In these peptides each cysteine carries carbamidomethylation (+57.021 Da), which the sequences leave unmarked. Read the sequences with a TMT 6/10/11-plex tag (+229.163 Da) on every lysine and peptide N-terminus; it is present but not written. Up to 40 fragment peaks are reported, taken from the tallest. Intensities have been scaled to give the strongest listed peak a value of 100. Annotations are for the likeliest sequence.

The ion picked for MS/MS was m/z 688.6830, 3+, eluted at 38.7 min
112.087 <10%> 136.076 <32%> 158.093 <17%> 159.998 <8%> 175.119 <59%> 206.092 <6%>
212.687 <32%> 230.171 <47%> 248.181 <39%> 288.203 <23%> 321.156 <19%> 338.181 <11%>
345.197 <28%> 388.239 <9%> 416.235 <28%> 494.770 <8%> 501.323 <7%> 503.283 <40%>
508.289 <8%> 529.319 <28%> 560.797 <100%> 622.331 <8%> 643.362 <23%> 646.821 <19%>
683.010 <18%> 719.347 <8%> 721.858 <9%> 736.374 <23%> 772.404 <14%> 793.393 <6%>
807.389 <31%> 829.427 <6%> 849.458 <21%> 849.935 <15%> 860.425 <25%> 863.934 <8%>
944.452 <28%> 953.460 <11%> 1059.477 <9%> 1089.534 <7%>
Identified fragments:
imm. R-NH3 112.087
imm. Y 136.076
y1-NH3 158.093
y1 175.119
intact tag 230.171
y2-NH3 321.156
y2 338.181
b1 345.197
a2 388.239
b2 416.235
y8-NH3++ 494.770
a3 501.323
y8++ 503.283
y4 508.289
b3 529.319
y9++ 560.797
y5 622.331
b4 643.362
y11++ 646.821
parent-NH3+++ 683.010
y6-NH3 719.347
b11++ 721.858
y6 736.374
b5 772.404
b13++ 807.389
b6 829.427
y7 849.458
y15++ 860.425
b14++ 863.934
b7 944.452
b8 1059.477
ID: DALNEGDDRINNGIYR 99%
Modified residues: only the fixed ones | Monoisotopic mass: 2063.0235 Da | Share of listed intensity explained: 83% | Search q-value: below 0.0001 | Protein: Photosystem II extrinsic protein U (psbU, Q31M07) | Observed mass: 2063.027 Da | Residues whose order the peaks leave open: none

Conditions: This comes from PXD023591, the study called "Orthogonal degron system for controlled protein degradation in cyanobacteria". Species: Synechococcus elongatus PCC 7942 = FACHB-805. The study installs and optimizes an orthogonal degron system for inducible, controlled protein degradation in the cyanobacterium Synechococcus elongatus PCC 7942. Proteome-wide effects were assessed by TMT-labelled quantitative proteomics comparing uninduced cultures with cultures induced for 2 h and 4 h, three replicates each, all multiplexed in one run. Recorded for this sample: strain: PCC 7942; method: TMT labelling, nanoLC-MS/MS Q Exactive HF-X, HCD DDA; mixed conditions: uninduced, 2 h induced, 4 h induced degron system (3 replicates each). Protease: trypsin.